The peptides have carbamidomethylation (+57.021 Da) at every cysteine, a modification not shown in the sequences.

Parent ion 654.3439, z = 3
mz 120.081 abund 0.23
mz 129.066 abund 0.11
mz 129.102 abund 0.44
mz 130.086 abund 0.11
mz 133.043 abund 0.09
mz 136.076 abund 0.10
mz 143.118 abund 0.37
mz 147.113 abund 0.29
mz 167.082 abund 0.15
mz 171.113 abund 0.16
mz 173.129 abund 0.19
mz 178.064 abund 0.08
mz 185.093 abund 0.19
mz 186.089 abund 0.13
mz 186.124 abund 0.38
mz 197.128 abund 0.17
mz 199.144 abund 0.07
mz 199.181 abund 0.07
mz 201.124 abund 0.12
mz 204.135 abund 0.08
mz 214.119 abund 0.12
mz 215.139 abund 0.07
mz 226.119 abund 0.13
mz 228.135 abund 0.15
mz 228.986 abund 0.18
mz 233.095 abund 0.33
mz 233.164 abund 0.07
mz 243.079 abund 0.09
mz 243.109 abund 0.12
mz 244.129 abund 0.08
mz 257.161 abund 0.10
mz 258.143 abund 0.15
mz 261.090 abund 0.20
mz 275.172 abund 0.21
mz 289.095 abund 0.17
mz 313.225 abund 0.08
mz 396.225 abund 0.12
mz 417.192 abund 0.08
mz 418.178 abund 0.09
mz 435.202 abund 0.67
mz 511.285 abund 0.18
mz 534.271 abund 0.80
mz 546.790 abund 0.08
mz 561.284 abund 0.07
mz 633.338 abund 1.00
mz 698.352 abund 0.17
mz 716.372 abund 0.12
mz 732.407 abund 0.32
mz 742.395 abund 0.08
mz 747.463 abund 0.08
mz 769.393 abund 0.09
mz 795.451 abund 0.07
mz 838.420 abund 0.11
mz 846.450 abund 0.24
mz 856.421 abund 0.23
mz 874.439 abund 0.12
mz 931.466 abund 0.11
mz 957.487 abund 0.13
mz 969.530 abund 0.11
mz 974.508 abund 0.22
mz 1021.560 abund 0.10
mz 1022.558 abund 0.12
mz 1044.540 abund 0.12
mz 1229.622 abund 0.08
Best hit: EMVDKLASIGANVVVCQK (high)
Mods: only the fixed ones
Chemical formula: C83H145N23O27S2
Matched intensity: 75%
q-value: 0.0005
Stretches of unproven order: E1-M2, V3-L6, A7-S8
Fragment annotation:
int. GA 129.066
y1-H2O 129.102
y1-NH3 130.086
immonium C(cam) 133.043
int. IG-CO 143.118
y1 147.113
int. IG 171.113
int. SI-CO 173.129
int. AN 186.089
int. NV-CO 186.124
int. VV 199.144
int. SI 201.124
int. NV 214.119
a2 233.095
b2-H2O 243.079
int. GAN 243.109
int. DK 244.129
y2-H2O 257.161
y2-NH3 258.143
b2 261.090
y2 275.172
int. CQ 289.095
int. KLA 313.225
y3-H2O 417.192
y3-NH3 418.178
y3 435.202
y4 534.271
y5 633.338
b6-H2O 698.352
b6 716.372
y6 732.407
b7-H2O 769.393
y7 846.450
b8-H2O 856.421
b8 874.439
y9-NH3 957.487
y9 974.508
b10 1044.540
b12 1229.622

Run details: Sample details: organism: Metallosphaera javensis and Candidatus Micrarchaeota ARM-1; material: whole cells; treatment: co-culture with symbiont ARM-1. Cleaved with trypsin. Measured on Orbitrap Exploris 480 (HCD).